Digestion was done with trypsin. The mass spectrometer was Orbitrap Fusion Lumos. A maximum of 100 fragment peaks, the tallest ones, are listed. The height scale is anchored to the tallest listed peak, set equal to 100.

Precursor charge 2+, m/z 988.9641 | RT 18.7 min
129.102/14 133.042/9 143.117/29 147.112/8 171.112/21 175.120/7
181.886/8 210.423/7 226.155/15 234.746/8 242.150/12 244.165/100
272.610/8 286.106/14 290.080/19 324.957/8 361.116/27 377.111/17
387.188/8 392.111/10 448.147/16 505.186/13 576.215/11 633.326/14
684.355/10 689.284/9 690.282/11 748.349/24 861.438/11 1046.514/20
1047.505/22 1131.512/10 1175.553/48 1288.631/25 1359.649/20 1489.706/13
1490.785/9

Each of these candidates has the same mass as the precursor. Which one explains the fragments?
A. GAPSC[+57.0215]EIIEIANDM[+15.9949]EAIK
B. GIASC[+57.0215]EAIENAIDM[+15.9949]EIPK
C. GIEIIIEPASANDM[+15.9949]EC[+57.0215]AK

Result: B, GIASC[+57.0215]EAIENAIDM[+15.9949]EIPK. A count of matched b and y ions gives 1 for A, 11 for B and 2 for C.

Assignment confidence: 0.99
Interpreted peaks: 129.102 (y1-H2O), 133.042 (imm. C(cam)), 143.117 (a2), 147.112 (y1), 171.112 (b2), 226.155 (y2-H2O), 242.150 (b3), 244.165 (y2), 290.080 (int. C[+57.0215]E), 361.116 (int. C[+57.0215]EA), 377.111 (int. SC[+57.0215]E), 392.111 (int. DM[+15.9949]E), 448.147 (int. ASC[+57.0215]E), 633.326 (y5), 684.355 (y6-CH4SO), 689.284 (b7), 748.349 (y6), 861.438 (y7), 1046.514 (y9), 1175.553 (y10), 1288.631 (y11)